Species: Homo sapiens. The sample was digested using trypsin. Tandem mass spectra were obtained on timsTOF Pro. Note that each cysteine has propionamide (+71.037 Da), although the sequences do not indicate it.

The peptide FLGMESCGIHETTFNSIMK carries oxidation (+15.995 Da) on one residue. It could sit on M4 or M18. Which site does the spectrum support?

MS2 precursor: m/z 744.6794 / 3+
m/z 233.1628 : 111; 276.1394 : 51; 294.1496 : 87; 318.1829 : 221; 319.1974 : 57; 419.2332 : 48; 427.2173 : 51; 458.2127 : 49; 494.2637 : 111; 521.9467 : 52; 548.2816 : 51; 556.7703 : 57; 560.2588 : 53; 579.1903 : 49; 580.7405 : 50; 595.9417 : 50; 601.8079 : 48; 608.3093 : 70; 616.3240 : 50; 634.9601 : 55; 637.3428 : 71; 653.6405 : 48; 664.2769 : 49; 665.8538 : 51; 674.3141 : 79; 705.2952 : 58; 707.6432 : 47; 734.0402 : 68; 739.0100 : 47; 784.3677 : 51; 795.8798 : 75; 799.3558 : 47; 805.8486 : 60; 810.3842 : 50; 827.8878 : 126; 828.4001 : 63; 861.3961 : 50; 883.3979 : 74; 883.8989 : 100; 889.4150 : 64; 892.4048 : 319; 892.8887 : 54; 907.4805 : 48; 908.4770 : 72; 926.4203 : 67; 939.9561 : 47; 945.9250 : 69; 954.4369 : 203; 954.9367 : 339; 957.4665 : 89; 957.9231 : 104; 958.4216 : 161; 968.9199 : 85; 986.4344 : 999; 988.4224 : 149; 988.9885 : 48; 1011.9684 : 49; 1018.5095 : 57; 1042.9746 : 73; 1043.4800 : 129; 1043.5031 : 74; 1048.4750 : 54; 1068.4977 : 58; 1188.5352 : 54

Localization to M18 is in line with y4 at 494.2637, y14++ at 827.8878 and y15++ at 892.4048; localization to M4 is not. The modified site is M18, giving FLGMESCGIHETTFNSIM(ox)K.

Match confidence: 0.99
Ions assigned: a2 (233.1628) | y2-H2O (276.1394) | y2 (294.1496) | b3 (318.1829) | y4 (494.2637) | b5-H2O (560.2588) | y5 (608.3093) | prec-NH3+++ (739.0100) | y13++ (784.3677) | y14-CH4SO++ (795.8798) | y14++ (827.8878) | y15-H2O++ (883.3979) | y15-NH3++ (883.8989) | y15++ (892.4048) | y17-CH4SO++ (954.4369) | y17-CH4SO++ isotope (954.9367) | y8 (957.4665) | y16++ (957.9231) | y16++ isotope (958.4216) | y17++ (986.4344) | y18++ (1042.9746) | y18++ isotope (1043.4800) | y9-H2O (1068.4977)